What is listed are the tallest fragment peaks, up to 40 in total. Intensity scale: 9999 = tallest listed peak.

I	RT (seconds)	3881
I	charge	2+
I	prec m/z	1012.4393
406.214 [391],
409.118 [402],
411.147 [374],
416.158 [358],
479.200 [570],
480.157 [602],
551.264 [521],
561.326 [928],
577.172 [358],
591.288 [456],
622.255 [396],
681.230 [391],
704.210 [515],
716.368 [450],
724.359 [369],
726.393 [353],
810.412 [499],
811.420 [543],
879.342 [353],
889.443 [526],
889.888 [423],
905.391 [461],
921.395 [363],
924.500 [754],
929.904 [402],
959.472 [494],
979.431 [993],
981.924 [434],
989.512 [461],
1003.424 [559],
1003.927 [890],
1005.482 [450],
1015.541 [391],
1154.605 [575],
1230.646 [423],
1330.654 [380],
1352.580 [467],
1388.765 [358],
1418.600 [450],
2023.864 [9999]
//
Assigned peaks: 561.326 = y5+; 811.420 = y7+; 924.500 = y8+; 1154.605 = y10+; 409.118 = b3+; 480.157 = b4+; 929.904 = y17-H2O++; 416.158 = b4-CH4SO+; 577.172 = b5-H2O+; 1003.424 = p-H2O++; 1003.927 = p-NH3++; 2023.864 = p+
Candidate peptides:
#1 M(+15.99)TC(+57.02)ADGSMTELSYISVDK (highly likely)
Chemical formula: C82H134N20O33S3
Precursor mass error: +2.8 ppm
Matched intensity: 56%
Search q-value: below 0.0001
Precursor neutral mass: 2022.864 Da
Residues whose order the peaks leave open: M1-C3, D5-M8, T9-E10, S12-Y13, I14-K18

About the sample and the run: Digest: trypsin. For these measurements the instrument was timsTOF Pro.